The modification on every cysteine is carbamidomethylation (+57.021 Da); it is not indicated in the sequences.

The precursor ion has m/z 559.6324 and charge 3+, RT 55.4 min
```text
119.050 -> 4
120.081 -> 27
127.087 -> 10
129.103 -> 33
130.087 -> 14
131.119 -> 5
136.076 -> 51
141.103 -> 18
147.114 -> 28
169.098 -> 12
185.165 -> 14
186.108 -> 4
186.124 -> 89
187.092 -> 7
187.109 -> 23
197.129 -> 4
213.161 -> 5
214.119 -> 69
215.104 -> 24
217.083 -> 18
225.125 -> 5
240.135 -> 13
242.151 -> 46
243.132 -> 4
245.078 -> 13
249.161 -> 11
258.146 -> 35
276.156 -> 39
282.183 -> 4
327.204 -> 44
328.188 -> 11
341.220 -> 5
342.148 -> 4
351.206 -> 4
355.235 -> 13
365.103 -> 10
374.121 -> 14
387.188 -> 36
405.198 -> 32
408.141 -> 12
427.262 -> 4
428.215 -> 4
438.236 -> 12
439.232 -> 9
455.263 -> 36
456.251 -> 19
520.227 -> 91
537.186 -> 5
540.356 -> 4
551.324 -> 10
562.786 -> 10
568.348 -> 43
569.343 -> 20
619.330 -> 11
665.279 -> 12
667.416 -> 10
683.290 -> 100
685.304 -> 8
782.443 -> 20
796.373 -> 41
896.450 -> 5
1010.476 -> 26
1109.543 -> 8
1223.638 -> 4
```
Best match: NVIQLVDVLYN[+0.9840]EEK
Estimated confidence: firm
Precursor mass error: +5.1 ppm; Explained intensity: 82%; Backbone bonds with an ion: 12 of 13; From protein: Serine/threonine-protein kinase STK11 (STK11, Q15831); Protein positions: 109-122; Organism: Homo sapiens; Observed mass: 1675.875 Da; Order not fixed by the main ion series: N1-V2
Peaks accounted for:
y1 147.114
y2 276.156
y3 405.198
y4 520.227
y5 683.290
y5^2+ 342.148
y6 796.373
y8 1010.476
y9 1109.543
b2 214.119
b3 327.204
b4 455.263
b5 568.348
b6 667.416
b7 782.443
y1-18 129.103
y1-17 130.087
y2-18 258.146
y3-18 387.188
y5-18 665.279
b4-17 438.236
b5-17 551.324
a2 186.124
a5 540.356
internal-VI-28 185.165
internal-VD-28 187.109
internal-VI 213.161
internal-VD 215.104
internal-N[+0.9840]E-28 217.083
internal-IQ 242.151
internal-N[+0.9840]E 245.078
internal-LVD 328.188
internal-VIQ 341.220
internal-IQL 355.235
internal-N[+0.9840]EE 374.121
internal-YN[+0.9840]E 408.141
internal-YN[+0.9840]EE 537.186
immonium Y 136.076

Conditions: Species: Homo sapiens. The peptides result from digestion with trypsin. The method of fragmentation was HCD.